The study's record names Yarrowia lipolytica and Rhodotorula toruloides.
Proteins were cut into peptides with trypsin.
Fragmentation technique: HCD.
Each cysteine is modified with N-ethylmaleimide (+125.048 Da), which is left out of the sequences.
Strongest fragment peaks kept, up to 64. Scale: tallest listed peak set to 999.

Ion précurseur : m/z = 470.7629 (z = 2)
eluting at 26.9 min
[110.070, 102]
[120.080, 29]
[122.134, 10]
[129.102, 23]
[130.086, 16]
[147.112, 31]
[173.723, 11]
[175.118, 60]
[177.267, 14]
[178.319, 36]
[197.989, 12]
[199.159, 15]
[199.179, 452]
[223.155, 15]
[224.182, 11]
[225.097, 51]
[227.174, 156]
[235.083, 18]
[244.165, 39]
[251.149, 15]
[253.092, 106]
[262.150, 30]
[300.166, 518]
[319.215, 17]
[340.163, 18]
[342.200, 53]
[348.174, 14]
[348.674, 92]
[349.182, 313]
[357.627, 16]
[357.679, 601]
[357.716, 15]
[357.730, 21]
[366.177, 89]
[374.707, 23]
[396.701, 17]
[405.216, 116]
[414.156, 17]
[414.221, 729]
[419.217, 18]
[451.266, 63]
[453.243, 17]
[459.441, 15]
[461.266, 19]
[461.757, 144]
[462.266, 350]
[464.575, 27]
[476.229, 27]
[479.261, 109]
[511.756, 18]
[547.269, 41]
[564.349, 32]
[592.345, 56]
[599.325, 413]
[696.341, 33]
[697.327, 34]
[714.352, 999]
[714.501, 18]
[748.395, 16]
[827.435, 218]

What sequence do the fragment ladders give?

Charge 2+ and m/z 470.7629 put the neutral mass of the precursor at 939.511 Da.

Start at 19.018 (water plus a proton) and follow the y series from the C-terminus:
y1 175.118: +156.100 = R
y2 262.150: +87.032 = S
y3 349.182: +87.032 = S
y4 462.266: +113.084 = L/I
y5 599.325: +137.059 = H
y6 714.352: +115.027 = D
y7 827.435: +113.083 = L/I
MH+ exceeds the last y ion by 113.08, corresponding to L/I

Reading from the N-terminal end, the b series starts at a proton (1.007):
b2 227.174: +226.167 = perhaps L/I + L/I
b3 342.200: +115.026 = D
b4 479.261: +137.061 = H
b5 592.345: +113.084 = L/I
Interval from the last b ion to the full peptide (MH+ less H2O): 330.16 = an unassigned stretch

The spectrum matches ILDHISSR, whose calculated mass is 939.514 Da. The masses do not tell L from I, so that choice is not read from the ladders.

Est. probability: 99%
Matched peaks:
175.118,y1 +R
262.150,y2 +S
349.182,y3 +S
462.266,y4 +I
599.325,y5 +H
300.166,y5^2
714.352,y6 +D
357.679,y6^2
827.435,y7 +L
414.221,y7^2
227.174,b2 +IL
342.200,b3 +D
479.261,b4 +H
592.345,b5 +I
696.341,y6-H2O
697.327,y6-NH3
348.674,y6-H2O^2
405.216,y7-H2O^2
748.395,b7-H2O
199.179,a2
451.266,a4
564.349,a5
461.757,p-H2O^2
223.155,int(HI-CO)
225.097,int(DH-CO)
251.149,int(HI)
253.092,int(DH)
366.177,int(LDH)
110.070,immonium H